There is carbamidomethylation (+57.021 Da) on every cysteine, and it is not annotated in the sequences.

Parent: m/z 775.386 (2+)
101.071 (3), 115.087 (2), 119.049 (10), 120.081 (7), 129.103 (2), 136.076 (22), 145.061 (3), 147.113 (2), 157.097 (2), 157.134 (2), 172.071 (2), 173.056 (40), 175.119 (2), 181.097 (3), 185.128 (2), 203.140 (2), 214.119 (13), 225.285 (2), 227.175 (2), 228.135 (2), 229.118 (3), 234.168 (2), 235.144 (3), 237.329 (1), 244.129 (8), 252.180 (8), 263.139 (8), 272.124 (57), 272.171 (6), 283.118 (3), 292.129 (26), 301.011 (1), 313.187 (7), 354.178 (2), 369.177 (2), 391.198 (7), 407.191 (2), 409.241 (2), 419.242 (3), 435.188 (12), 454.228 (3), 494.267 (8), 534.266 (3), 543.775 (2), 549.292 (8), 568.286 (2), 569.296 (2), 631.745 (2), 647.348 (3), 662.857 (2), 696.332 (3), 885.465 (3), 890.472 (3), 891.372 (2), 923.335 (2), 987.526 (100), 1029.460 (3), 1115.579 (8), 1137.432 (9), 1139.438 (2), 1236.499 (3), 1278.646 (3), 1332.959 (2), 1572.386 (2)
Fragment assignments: 175.119 = y_1 +R, 272.171 = y_2 +P, 419.242 = y_3 +F, 534.266 = y_4 +D, 647.348 = y_5 +L, 890.472 = y_8 +GSV, 987.526 = y_9 +P, 494.267 = y_9^2, 1115.579 = y_10 +Q, 1278.646 = y_11 +Y, 173.056 = b_1 +[Carbamyl]-E, 272.124 = b_2 +V, 435.188 = b_3 +Y, 549.292 = y_10-18^2, 145.061 = a_1, 244.129 = a_2, 407.191 = a_3, 229.118 = internal LD, 235.144 = internal VY-28, 263.139 = internal VY, 292.129 = internal YQ, 391.198 = internal VYQ, 569.296 = internal PGSVLD, 101.071 = Imm-Q, 120.081 = Imm-F, 136.076 = Imm-Y
Candidates, best first:
- [Carbamyl]-EVYQPGSVLDFPR (confident, 99%)
Backbone bonds with an ion: 10 of 12
Organism: Homo sapiens
Stretches of unproven order: G6-V8

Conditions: Source species: Homo sapiens. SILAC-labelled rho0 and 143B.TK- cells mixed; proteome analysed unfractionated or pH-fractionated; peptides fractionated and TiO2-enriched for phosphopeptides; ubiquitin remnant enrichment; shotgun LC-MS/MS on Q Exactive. Recorded for this sample: material: cells; strain: 143B.TK- and its rho0 derivative (mixed); method: SILAC labelling, Q Exactive; silac mix: rho0 cells versus parental 143B.TK- cells. The peptides result from digestion with trypsin. Frag. method: HCD.